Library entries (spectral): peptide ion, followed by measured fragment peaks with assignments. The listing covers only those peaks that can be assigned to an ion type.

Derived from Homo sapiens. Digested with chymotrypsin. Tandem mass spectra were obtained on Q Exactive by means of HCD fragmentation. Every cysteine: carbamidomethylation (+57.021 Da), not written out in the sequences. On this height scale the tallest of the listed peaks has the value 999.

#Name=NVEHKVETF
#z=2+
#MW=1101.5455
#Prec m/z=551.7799
m/z (Th),rel_int,assignment
120.081,225,F immonium
166.086,377,y1
186.124,999,a2
201.124,37,int(VE-CO)
214.119,297,b2
229.120,36,int(VE)
231.097,39,int(ET)
249.097,43,int(EH-H2O)
249.123,39,y2-H2O
266.161,78,int(HK)
267.108,75,int(EH)
267.133,277,y2
343.161,59,b3
365.229,37,int(HKV)
377.193,50,int(EHK-H2O)
380.703,74,y6++
395.204,72,int(EHK)
436.220,88,y7-H2O++
445.225,58,y7++
452.222,37,a4
460.233,37,b8-H2O++
469.239,54,b8++
480.217,52,b4
494.272,154,int(VEHK)
494.758,70,y8++
543.262,78,prec-NH3++
608.315,80,b5
623.334,198,y5
689.372,59,b6-H2O
707.379,94,b6
742.388,37,y6-H2O
760.399,219,y6
836.424,128,b7
871.430,103,y7-H2O
889.441,233,y7
END
Match probability: 99%